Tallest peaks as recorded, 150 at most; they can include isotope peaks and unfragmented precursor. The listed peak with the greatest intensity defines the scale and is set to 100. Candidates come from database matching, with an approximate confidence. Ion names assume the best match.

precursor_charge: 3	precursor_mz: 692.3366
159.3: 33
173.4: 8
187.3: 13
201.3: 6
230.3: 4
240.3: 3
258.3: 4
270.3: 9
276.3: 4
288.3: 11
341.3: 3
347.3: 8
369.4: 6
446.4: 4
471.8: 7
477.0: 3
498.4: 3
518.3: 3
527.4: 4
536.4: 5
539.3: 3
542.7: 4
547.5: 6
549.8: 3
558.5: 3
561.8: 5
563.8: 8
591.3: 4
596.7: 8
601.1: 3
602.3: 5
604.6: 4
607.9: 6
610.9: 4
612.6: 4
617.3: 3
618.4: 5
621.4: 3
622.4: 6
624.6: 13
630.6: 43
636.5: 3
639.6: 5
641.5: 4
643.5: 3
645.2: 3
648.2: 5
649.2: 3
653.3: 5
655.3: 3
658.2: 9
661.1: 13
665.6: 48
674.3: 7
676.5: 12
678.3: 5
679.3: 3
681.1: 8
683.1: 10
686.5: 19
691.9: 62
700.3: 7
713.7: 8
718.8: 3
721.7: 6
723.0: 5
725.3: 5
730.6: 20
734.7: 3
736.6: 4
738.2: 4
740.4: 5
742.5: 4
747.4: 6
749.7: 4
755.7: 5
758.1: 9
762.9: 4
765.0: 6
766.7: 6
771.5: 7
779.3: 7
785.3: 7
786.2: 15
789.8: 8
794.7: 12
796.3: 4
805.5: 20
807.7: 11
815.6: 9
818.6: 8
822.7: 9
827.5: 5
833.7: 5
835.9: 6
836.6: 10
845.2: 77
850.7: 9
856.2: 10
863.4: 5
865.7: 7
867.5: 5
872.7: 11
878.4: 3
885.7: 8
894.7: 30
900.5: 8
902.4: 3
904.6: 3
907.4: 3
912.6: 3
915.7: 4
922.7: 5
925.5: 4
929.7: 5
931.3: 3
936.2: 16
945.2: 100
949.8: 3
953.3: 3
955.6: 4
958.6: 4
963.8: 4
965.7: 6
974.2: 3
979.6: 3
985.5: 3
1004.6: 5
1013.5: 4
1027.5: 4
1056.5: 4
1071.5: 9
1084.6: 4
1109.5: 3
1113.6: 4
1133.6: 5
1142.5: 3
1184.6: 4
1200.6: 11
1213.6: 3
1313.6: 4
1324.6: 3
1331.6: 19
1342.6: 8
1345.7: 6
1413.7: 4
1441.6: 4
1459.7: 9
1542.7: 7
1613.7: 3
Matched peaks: [(276.3, "y2"), (347.3, "y3"), (446.4, "y4"), (547.5, "y5"), (676.5, "y6"), (805.5, "y7"), (1071.5, "y9"), (1200.6, "y10"), (1331.6, "y11"), (1459.7, "y12"), (730.6, "y12^2"), (794.7, "y13^2"), (845.2, "y14^2"), (894.7, "y15^2"), (596.7, "y15^3"), (945.2, "y16^2"), (630.6, "y16^3"), (187.3, "b2"), (288.3, "b3"), (1004.6, "b9"), (1133.6, "b10"), (815.6, "b14^2"), (885.7, "y15-18^2"), (936.2, "y16-18^2"), (270.3, "b3-18"), (856.2, "b15-18^2"), (159.3, "a2"), (686.5, "precursor-18^3")]
Proposed sequence: SVTVTQKMEEHEETVAEK
Posterior probability: 0.99
Also possible: none
Modified residues: none; Chemical formula: C86H143N23O34S; Theoretical neutral mass: 2073.9888 Da; Bonds covered: 15 of 17; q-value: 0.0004; Protein match: Neurofilament medium polypeptide (NEFM, A0A6J0SBA8); Protein positions: 897-914; Protein's organism: Pogona vitticeps; Residues the ladder does not order: S1-V2, E17-K18

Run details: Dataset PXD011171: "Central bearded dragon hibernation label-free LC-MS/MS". The origin of the sample is Pogona vitticeps. Protease for the digest: trypsin. Instrument of acquisition: Orbitrap Fusion Lumos. Fragments were measured at unit resolution, so match them within 0.5 m/z.